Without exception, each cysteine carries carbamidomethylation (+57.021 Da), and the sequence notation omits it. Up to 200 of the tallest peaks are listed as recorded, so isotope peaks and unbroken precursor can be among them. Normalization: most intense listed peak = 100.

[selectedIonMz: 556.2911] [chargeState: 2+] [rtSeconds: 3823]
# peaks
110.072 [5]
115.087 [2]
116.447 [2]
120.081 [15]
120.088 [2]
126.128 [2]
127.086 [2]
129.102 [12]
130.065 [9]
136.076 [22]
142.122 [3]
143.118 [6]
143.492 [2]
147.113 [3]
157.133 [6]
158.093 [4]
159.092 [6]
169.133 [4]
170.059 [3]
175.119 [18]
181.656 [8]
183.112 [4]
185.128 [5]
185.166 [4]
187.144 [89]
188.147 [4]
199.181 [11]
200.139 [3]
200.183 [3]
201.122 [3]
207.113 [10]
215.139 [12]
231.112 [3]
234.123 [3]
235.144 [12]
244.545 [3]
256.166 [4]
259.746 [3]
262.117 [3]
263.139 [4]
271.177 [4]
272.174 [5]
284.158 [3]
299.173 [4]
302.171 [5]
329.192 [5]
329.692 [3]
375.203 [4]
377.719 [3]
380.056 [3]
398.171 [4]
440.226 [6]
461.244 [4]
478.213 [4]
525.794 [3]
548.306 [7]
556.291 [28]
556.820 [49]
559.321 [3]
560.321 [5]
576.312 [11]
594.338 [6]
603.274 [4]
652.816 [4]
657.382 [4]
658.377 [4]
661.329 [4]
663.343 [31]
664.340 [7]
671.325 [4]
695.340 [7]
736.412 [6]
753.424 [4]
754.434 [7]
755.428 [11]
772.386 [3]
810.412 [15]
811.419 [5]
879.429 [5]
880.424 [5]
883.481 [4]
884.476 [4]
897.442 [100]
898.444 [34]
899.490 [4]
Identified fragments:
* 175.12 = y1
* 576.31 = y5
* 663.34 = y6
* 810.41 = y7
* 897.44 = y8
* 215.14 = b2
* 302.17 = b3
* 158.09 = y1-NH3
* 271.18 = y2-NH3
* 879.43 = y8-H2O
* 880.42 = y8-NH3
* 440.23 = y8-H2O^2+
* 284.16 = b3-H2O
* 187.14 = a2
* 556.29 = precursor^2+
* 183.11 = internal IS-H2O
* 201.12 = internal IS
* 120.08 = Imm-F
* 188.15 = a2 13C
* 811.42 = y7 13C
* 898.44 = y8 13C
First choice: TISFSSSNLR
Confidence: almost certain, 99%
Competing matches: none
Formula: C47H78N14O17
Theoretical neutral mass: 1110.5669 Da
Error: +0.6 ppm
Matched intensity: 53%
Bond coverage: 5 of 9
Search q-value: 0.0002
Species: Mycobacterium tuberculosis
Neutral mass: 1110.568 Da
Stretches of unproven order: T1-I2, S6-L9

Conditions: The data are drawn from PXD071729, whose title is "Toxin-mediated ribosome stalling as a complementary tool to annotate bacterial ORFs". This sample is of Mycobacterium tuberculosis H37Rv origin. Cleavage enzyme: trypsin. For these measurements the instrument was Orbitrap Eclipse.